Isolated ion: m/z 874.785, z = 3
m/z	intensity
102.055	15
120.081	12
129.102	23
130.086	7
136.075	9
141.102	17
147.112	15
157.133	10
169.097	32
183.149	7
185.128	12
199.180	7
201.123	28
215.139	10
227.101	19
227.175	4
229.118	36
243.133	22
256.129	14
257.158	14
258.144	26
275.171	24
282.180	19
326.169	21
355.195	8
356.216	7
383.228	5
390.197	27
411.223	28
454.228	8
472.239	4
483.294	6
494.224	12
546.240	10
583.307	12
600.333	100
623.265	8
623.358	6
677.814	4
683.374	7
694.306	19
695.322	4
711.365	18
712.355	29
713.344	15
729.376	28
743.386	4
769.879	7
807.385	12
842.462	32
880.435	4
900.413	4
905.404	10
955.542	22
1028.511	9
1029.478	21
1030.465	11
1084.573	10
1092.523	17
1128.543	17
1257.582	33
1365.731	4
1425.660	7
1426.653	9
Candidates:
#1 VETTDPEKEVEPALELLEPIDQK [99%]
PTMs: none
Protein match: Rab GDP dissociation inhibitor alpha (GDI1, P31150)
Peaks accounted for:
* 102.055 = imm E
* 129.102 = y1-H2O
* 130.086 = y1-NH3
* 141.102 = PA-CO internal
* 147.112 = y1
* 157.133 = AL-CO internal
* 169.097 = PA internal
* 185.128 = AL internal
* 199.180 = LL-CO internal
* 201.123 = a2
* 215.139 = LE-CO internal
* 227.101 = PE internal
* 227.175 = LL internal
* 229.118 = b2
* 243.133 = LE internal
* 257.158 = y2-H2O
* 258.144 = y2-NH3
* 275.171 = y2
* 282.180 = PAL internal
* 326.169 = VEP internal
* 355.195 = PEK internal
* 356.216 = LEL internal
* 390.197 = y3
* 411.223 = EPAL internal
* 454.228 = PIDQ internal
* 546.240 = b5
* 583.307 = y5-NH3
* 600.333 = y5
* 677.814 = b12^2+
* 683.374 = y12^2+
* 711.365 = y6-H2O
* 712.355 = y6-NH3
* 713.344 = b13^2+
* 729.376 = y6
* 769.879 = b14^2+
* 842.462 = y7
* 955.542 = y8
* 1029.478 = b9
* 1084.573 = y9
* 1128.543 = b10
* 1257.582 = b11
* 1425.660 = b13
* 1426.653 = b13 M+1

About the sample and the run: Taxonomy: Homo sapiens. Sample details: run type: fraction series; material: post-mortem brain tissue; clinical group: dementia; fraction: ERLIC fraction 13. The fragments were produced by HCD.